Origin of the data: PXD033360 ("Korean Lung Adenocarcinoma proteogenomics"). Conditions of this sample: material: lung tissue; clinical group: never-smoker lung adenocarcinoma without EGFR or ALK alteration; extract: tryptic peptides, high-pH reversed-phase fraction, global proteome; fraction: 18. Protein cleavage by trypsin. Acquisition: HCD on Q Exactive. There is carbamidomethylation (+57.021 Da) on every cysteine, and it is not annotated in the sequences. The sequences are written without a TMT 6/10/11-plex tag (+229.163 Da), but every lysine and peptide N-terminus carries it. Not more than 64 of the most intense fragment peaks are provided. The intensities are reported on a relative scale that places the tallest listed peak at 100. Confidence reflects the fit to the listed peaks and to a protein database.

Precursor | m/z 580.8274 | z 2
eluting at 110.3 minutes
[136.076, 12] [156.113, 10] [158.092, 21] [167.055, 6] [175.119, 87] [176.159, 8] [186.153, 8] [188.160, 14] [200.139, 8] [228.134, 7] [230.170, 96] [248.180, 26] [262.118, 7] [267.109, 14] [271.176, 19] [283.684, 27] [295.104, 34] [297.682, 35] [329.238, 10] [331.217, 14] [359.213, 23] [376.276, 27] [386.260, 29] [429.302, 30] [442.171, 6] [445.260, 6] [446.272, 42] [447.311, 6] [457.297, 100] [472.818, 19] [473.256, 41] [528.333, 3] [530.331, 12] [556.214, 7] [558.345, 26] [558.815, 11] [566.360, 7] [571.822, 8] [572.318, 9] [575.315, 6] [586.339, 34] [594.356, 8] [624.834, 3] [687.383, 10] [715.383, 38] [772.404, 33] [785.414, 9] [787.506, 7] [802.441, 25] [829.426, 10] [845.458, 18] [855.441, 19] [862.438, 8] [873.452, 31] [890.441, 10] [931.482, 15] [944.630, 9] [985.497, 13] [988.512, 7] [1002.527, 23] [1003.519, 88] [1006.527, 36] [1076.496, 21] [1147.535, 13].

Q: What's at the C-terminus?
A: R = arginine.

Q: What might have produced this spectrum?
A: ENLEGTLR
P(correct): 0.99

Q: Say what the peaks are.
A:
175.119,y1
446.272,y4
575.315,y5
802.441,y7
359.213,b1
473.256,b2
586.339,b3
715.383,b4
772.404,b5
873.452,b6
158.092,y1-NH3
271.176,y2-NH3
785.414,y7-NH3
855.441,b6-H2O
331.217,a1
445.260,a2
558.345,a3
687.383,a4
845.458,a6
571.822,p-H2O²⁺
572.318,p-NH3²⁺
230.170,whole tag

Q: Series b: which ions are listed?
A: b1, b2, b3, b4, b5 and b6.

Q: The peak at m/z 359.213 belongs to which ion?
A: m/z 359.213 corresponds to b1, i.e. the first residue (E), charge 1+.

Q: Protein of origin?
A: LIM domain kinase 2 (LIMK2, P53671), residues 273 to 280.